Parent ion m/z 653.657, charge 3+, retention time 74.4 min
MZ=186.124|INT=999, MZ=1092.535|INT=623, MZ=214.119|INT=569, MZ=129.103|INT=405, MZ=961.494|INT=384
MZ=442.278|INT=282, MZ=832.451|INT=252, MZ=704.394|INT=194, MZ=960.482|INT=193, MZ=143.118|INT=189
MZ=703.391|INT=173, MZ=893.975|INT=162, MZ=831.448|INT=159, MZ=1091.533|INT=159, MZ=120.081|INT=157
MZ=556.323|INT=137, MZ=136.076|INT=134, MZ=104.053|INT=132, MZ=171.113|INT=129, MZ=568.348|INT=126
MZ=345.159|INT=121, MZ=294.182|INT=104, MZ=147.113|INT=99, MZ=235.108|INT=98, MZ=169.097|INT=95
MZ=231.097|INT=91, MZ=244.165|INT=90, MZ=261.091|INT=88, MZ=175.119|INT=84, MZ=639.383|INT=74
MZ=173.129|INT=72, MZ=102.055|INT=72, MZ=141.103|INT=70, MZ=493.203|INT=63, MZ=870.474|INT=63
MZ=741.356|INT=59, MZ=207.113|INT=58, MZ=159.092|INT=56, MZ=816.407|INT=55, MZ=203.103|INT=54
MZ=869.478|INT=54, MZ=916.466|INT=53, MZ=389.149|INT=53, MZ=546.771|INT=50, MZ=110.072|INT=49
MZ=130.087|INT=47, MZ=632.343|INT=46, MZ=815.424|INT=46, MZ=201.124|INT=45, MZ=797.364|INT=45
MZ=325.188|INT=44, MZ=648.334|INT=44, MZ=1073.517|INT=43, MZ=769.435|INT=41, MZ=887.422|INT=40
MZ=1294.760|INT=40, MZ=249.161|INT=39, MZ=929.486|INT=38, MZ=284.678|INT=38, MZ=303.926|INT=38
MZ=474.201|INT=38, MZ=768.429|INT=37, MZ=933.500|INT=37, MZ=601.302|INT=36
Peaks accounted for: 147.113 is y1, 294.182 is y2, 741.356 is y6, 887.422 is y15 2+, 186.124 is b2, 129.103 is y1-H2O, 130.087 is y1-NH3, 169.097 is b2-NH3, 102.055 is E immonium, 120.081 is F immonium
Assignment: GKEVEDGDKFIFNADFK, very likely
Chemical formula: C89H131N21O29; Monoisotopic mass: 1957.9422 Da; Share of listed intensity explained: 25%; Cleavages seen: 4 of 16; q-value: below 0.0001; Source protein: Cullin-4A (Cul4a, Q3TCH7); Organism: Mus musculus
Probable co-eluting peptide: VAPEEHPTLLTEAPLNPK, charge 3, m/z 652.69; its peaks: 171.113 is b2, 244.165 is y2, 568.348 is y5, 639.383 is y6, 768.429 is y7, 869.478 is y8

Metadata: The sample was taken from Mus musculus. Cleavage enzyme: trypsin. Tandem mass spectra were obtained on Q Exactive HF-X by means of HCD fragmentation.